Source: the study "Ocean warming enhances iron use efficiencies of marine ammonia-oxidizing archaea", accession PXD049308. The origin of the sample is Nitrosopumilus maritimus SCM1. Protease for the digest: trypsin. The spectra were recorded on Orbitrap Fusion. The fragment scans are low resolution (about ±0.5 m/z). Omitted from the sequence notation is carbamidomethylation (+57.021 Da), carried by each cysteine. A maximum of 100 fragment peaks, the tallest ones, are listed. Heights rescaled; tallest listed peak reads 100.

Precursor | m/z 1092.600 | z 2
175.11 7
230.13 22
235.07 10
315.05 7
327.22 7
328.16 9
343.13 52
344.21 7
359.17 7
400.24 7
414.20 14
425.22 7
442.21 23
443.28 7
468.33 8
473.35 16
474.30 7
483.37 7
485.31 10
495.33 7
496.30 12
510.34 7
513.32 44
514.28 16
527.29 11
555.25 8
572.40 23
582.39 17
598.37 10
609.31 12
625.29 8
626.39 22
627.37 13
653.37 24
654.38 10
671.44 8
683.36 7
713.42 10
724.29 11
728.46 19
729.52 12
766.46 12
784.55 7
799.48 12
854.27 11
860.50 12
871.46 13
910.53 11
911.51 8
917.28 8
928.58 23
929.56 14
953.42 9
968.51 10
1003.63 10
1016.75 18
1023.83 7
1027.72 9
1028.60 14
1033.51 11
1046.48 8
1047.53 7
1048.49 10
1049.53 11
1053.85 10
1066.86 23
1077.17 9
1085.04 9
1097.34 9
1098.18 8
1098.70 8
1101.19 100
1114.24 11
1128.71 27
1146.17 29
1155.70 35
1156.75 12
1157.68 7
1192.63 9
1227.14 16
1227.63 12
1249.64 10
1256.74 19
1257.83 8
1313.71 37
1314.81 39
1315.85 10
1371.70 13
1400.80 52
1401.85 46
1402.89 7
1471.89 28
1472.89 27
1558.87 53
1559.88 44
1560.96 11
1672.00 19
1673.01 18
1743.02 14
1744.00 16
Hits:
1. NDIVALSASGTGAVEAGVVNLVK (99%)
Modified residues: none; Molecular formula: C94H162N26O33; Theoretical neutral mass: 2183.1798 Da; Cleavages seen: 18 of 22; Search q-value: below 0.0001; Source protein: Serine--pyruvate transaminase (Nmar_1731, A9A2V0)
Assignments:
y3	359.17
y4	473.35
y5	572.40
y6	671.44
y7	728.46
y8	799.48
y10	1027.72
y11	1098.70
y12	1155.70
y13	1256.74
y14	1313.71
y15	1400.80
y16	1471.89
y17	1558.87
y18	1672.00
y19	1743.02
b2	230.13
b3	343.13
b4	442.21
b5	513.32
b6	626.39
b7	713.42
b8	784.55
b9	871.46
y6-H2O	653.37
b4-NH3	425.22
b5-H2O	495.33
b5-NH3	496.30
b6-NH3	609.31
b8-H2O	766.46
a3	315.05
a4	414.20
a5	485.31
a6	598.37
b10-H2O or y9-H2O	910.53
y9 or b10	928.58
b4+i	443.28
b5+i	514.28
y6-H2O+i	654.38
y12+i	1156.75
y13+i	1257.83
y15+i	1401.85
y16+i	1472.89
y17+i	1559.88
y18+i	1673.01
y19+i	1744.00